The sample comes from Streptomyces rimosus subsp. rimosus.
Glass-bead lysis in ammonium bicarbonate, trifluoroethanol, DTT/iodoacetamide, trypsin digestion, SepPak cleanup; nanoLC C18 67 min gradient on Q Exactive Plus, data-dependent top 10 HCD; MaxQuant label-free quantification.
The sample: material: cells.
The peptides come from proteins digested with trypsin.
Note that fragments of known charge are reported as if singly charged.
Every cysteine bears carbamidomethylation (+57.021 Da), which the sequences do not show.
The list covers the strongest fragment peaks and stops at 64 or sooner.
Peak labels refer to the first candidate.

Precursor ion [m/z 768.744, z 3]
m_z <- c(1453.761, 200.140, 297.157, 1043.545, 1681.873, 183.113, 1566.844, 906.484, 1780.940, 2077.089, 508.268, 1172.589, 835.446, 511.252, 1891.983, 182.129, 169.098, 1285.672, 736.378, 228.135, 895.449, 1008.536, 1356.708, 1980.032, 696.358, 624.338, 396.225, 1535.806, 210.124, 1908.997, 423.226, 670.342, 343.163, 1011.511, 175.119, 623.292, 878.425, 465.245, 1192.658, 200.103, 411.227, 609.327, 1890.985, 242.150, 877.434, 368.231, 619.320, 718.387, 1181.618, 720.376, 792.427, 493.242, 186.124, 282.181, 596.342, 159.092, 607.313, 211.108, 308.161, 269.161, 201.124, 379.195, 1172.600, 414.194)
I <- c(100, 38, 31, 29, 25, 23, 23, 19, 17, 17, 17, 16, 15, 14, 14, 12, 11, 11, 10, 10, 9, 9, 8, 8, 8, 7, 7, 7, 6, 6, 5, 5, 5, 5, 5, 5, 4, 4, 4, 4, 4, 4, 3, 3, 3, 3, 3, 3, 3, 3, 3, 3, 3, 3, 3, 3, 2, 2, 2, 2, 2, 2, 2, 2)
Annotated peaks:
175.119 y1 +R
508.268 y3 +FW
623.292 y4 +D
736.378 y5 +L
835.446 y6 +V
906.484 y7 +A
1043.545 y8 +H
1172.589 y9 +E
1285.672 y10 +L
1356.708 y11 +A
1453.761 y12 +P
1566.844 y13 +L
1681.873 y14 +D
1780.940 y15 +V
1908.997 y16 +Q
1980.032 y17 +A
2077.089 y18 +P
228.135 b2 +QV
396.225 b4 +PA
670.342 y11-NH3++
1890.985 y16-H2O
1891.983 y16-NH3
210.124 b2-H2O
211.108 b2-NH3
308.161 b3-NH3
379.195 b4-NH3
200.140 a2
368.231 a4
169.098 internal PA
200.103 internal AQ
282.181 internal LPA
297.157 internal PAQ
343.163 internal QVD
411.227 internal PALE
511.252 internal PAQVD
619.320 internal PALEHA
624.338 internal PAQVDL
159.092 Imm-W
Rank 1: QVPAQVDLPALEHAVLDFWR (prob. 0.99)
Modified residues: none
Calculated monoisotopic mass: 2303.2063 Da
Matched intensity: 79%
Bond coverage: 17 of 19
From protein: Isoleucine--tRNA ligase (ileS, A0ABY3Z8U7)
Protein positions: 8-27
Species: Streptomyces rimosus
Precursor neutral mass: 2303.210 Da